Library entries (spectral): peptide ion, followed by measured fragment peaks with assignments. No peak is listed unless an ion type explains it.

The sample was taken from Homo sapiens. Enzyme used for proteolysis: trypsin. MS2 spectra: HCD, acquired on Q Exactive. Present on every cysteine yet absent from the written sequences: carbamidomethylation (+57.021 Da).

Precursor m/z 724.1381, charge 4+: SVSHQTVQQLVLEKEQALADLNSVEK
	101.0713 = 31% [immonium Q]
	110.0715 = 52% [immonium H]
	129.1022 = 88% [y1-H2O+]
	147.1125 = 11% [y1+]
	159.1126 = 24% [a2+]
	185.1647 = 12% [int. LV-CO]
	213.1599 = 15% [int. LV]
	257.1242 = 14% [int. QQ]
	258.1447 = 19% [y2-H2O+]
	276.1552 = 15% [y2+]
	356.1922 = 16% [int. VQQ]
	434.2195 = 19% [b8++]
	457.2399 = 14% [int. QTVQ]
	462.2549 = 17% [y4+]
	489.7365 = 11% [b9-NH3++]
	498.2485 = 46% [b9++]
	539.2556 = 13% [b5+]
	554.7905 = 24% [b10++]
	576.2977 = 23% [y5+]
	622.2921 = 16% [b6-H2O+]
	640.3033 = 33% [b6+]
	689.3816 = 35% [y6+]
	721.3615 = 33% [b7-H2O+]
	739.3725 = 53% [b7+]
	787.4075 = 19% [y14++]
	804.4106 = 59% [y7+]
	843.9476 = 50% [y15++]
	867.4306 = 41% [b8+]
	875.4453 = 100% [y8+]
	893.4821 = 53% [y16++]
	950.0248 = 19% [y17++]
	953.5063 = 17% [b17++]
	988.5303 = 38% [y9+]
	995.4893 = 50% [b9+]
	1005.5430 = 11% [y18-NH3++]
	1059.5668 = 30% [y10+]
	1108.5740 = 19% [b10+]
	1187.6271 = 17% [y11+]
	1207.6401 = 14% [b11+]
	1316.6672 = 26% [y12+]
ID confidence: 99%

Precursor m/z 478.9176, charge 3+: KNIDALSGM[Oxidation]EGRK
	101.1076 = 7% [a1+]
	129.1021 = 100% [y1-H2O+]
	147.1126 = 10% [y1+]
	187.0714 = 8% [int. DA]
	200.1392 = 54% [int. NI-CO]
	226.1184 = 15% [b2-NH3+]
	228.1341 = 17% [int. NI]
	229.1179 = 8% [int. ID]
	243.1447 = 8% [b2+]
	286.6612 = 12% [y5-CH4SO++]
	300.1556 = 16% [int. IDA]
	315.1711 = 17% [y6-CH4SO++]
	318.6594 = 11% [y5++]
	343.1602 = 13% [int. NID]
	347.1700 = 20% [y6++]
	356.2285 = 8% [b3+]
	358.6876 = 31% [y7-CH4SO++]
	360.2350 = 29% [y3+]
	390.6865 = 24% [y7++]
	414.1976 = 17% [int. NIDA]
	454.2298 = 8% [b4-NH3+]
	457.5826 = 16% [p-CH4SO+++]
	471.2562 = 19% [b4+]
	473.2416 = 17% [p-NH3+++]
	482.7456 = 16% [y9++]
	489.2772 = 47% [y4+]
	508.2618 = 9% [y10-CH4SO++]
	524.2818 = 10% [b5-H2O+]
	525.2657 = 24% [b5-NH3+]
	540.2603 = 16% [y10++]
	542.2925 = 88% [b5+]
	572.3138 = 16% [y5-CH4SO+]
	596.8021 = 12% [y11++]
	621.8236 = 15% [y12-CH4SO++]
	629.3350 = 44% [y6-CH4SO+]
	636.3141 = 15% [y5+]
	638.3503 = 7% [b6-NH3+]
	645.3160 = 6% [y12-NH3++]
	653.8244 = 19% [y12++]
	655.3756 = 25% [b6+]
	693.3339 = 44% [y6+]
	716.3668 = 78% [y7-CH4SO+]
	762.3548 = 10% [y7-H2O+]
	780.3651 = 77% [y7+]
	799.4291 = 11% [b8+]
	829.4504 = 10% [y8-CH4SO+]
	893.4486 = 11% [y8+]
	900.4855 = 11% [y9-CH4SO+]
	964.4858 = 11% [y9+]
	1015.5145 = 19% [y10-CH4SO+]
	1079.5109 = 26% [y10+]
ID confidence: 99%

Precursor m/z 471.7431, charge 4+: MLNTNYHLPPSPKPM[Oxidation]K
	104.0531 = 68% [immonium M]
	110.0715 = 36% [immonium H]
	129.1022 = 42% [y1-H2O+]
	130.0862 = 9% [y1-NH3+]
	136.0756 = 23% [immonium Y]
	147.1127 = 13% [y1+]
	183.1492 = 13% [int. LP-CO]
	188.1029 = 8% [int. NT-CO]
	211.1440 = 7% [int. LP]
	216.0979 = 14% [int. NT]
	217.1369 = 100% [a2+]
	223.1554 = 7% [int. HL-CO]
	226.1550 = 12% [int. PK]
	228.1343 = 12% [int. LN]
	245.1318 = 13% [b2+]
	251.1502 = 14% [int. HL]
	282.1452 = 7% [int. PPS]
	301.1295 = 8% [int. YH]
	308.6780 = 8% [y5++]
	327.2025 = 13% [y3-CH4SO+]
	391.2006 = 42% [y3+]
	400.7198 = 9% [y7++]
	414.2139 = 9% [int. YHL]
	415.1716 = 9% [int. NYH]
	417.2473 = 17% [y8-CH4SO++]
	440.2417 = 9% [y8-H2O++]
	449.2464 = 59% [y8++]
	507.2921 = 11% [int. PPSPK]
	516.2201 = 10% [int. TNYH]
	552.3503 = 8% [y5-CH4SO+]
	616.3484 = 27% [y5+]
	703.3795 = 12% [y6+]
	736.4354 = 12% [y7-CH4SO+]
	763.3934 = 11% [y13++]
	800.4324 = 33% [y7+]
	820.4152 = 7% [y14++]
	833.4869 = 35% [y8-CH4SO+]
	879.4742 = 6% [y8-H2O+]
	897.4850 = 69% [y8+]
	1010.5663 = 6% [y9+]
ID confidence: 99%

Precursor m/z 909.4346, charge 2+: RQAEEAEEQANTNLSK
	129.1022 = 21% [y1-H2O+]
	130.0860 = 11% [y1-NH3+]
	147.1125 = 20% [y1+]
	216.0973 = 13% [int. NT]
	216.1343 = 6% [y2-H2O+]
	234.1446 = 48% [y2+]
	347.2282 = 21% [y3+]
	461.2712 = 21% [y4+]
	485.2458 = 11% [b4+]
	536.2369 = 10% [b9++]
	562.3183 = 14% [y5+]
	571.7567 = 5% [b10++]
	614.2887 = 20% [b5+]
	628.7781 = 5% [b11++]
	670.2947 = 19% [b12-H2O++]
	676.3596 = 16% [y6+]
	679.3008 = 21% [b12++]
	685.3227 = 16% [b6+]
	727.8097 = 9% [b13-NH3++]
	736.3215 = 10% [b13++]
	747.3972 = 14% [y7+]
	784.3485 = 4% [b14-NH3++]
	792.8647 = 26% [b14++]
	814.3666 = 35% [b7+]
	827.3749 = 4% [b15-H2O++]
	900.4285 = 44% [p-H2O++]
	900.9216 = 100% [p-NH3++]
	943.4105 = 39% [b8+]
	1004.4901 = 29% [y9+]
	1071.4652 = 37% [b9+]
	1114.5159 = 11% [a10+]
	1133.5428 = 4% [y10+]
	1142.5068 = 38% [b10+]
	1204.5823 = 5% [y11+]
	1256.5442 = 24% [b11+]
	1329.5934 = 5% [a12+]
	1340.5605 = 3% [b12-NH3+]
	1357.5992 = 24% [b12+]
	1444.6539 = 5% [y13-H2O+]
	1471.6370 = 35% [b13+]
	1556.7258 = 16% [a14+]
	1584.7305 = 28% [b14+]
	1654.7297 = 3% [b15-NH3+]
	1671.7513 = 13% [b15+]
ID confidence: 99%

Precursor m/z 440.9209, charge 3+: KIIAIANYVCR
	136.0756 = 80% [immonium Y]
	157.1336 = 9% [int. IA-CO]
	158.0923 = 12% [y1-NH3+]
	175.1189 = 55% [y1+]
	185.1285 = 10% [int. IA]
	186.0871 = 8% [int. AN]
	298.2124 = 9% [int. IIA]
	318.1228 = 21% [y2-NH3+]
	335.1493 = 100% [y2+]
	355.2701 = 10% [b3+]
	398.3124 = 12% [a4+]
	426.3069 = 52% [b4+]
	434.2176 = 85% [y3+]
	511.3965 = 20% [a5+]
	539.3908 = 50% [b5+]
	597.2803 = 60% [y4+]
	610.4277 = 18% [b6+]
	660.8784 = 13% [p++]
	694.2963 = 27% [y5-NH3+]
	707.4456 = 8% [b7-NH3+]
	711.3229 = 47% [y5+]
	724.4704 = 17% [b7+]
	765.3334 = 36% [y6-NH3+]
	782.3599 = 20% [y6+]
ID confidence: 99%

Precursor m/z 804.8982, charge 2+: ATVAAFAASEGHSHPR
	173.0922 = 13% [b2+]
	175.1188 = 12% [y1+]
	242.1497 = 10% [int. VAA]
	254.1500 = 40% [b3-H2O+]
	272.1594 = 13% [b3+]
	272.1739 = 24% [y2+]
	315.2021 = 4% [a4+]
	325.1867 = 12% [b4-H2O+]
	343.1978 = 26% [b4+]
	361.1851 = 4% [int. AAFA]
	386.2384 = 5% [a5+]
	396.2242 = 27% [b5-H2O+]
	409.2298 = 11% [y3+]
	414.2342 = 12% [b5+]
	496.2614 = 16% [y4+]
	524.7479 = 4% [y10++]
	543.2914 = 20% [b6-H2O+]
	598.2838 = 16% [y11++]
	614.3282 = 10% [b7-H2O+]
	633.3209 = 4% [y5+]
	633.8008 = 11% [y12++]
	669.3157 = 15% [b14++]
	690.3419 = 30% [y6+]
	718.8534 = 9% [y14++]
	795.8931 = 8% [p-H2O++]
	819.3835 = 16% [y7+]
	906.4149 = 65% [y8+]
	977.4520 = 82% [y9+]
	1048.4886 = 100% [y10+]
	1195.5588 = 90% [y11+]
	1266.5951 = 56% [y12+]
	1319.6061 = 9% [b14-H2O+]
	1337.6301 = 37% [b14+]
ID confidence: 99%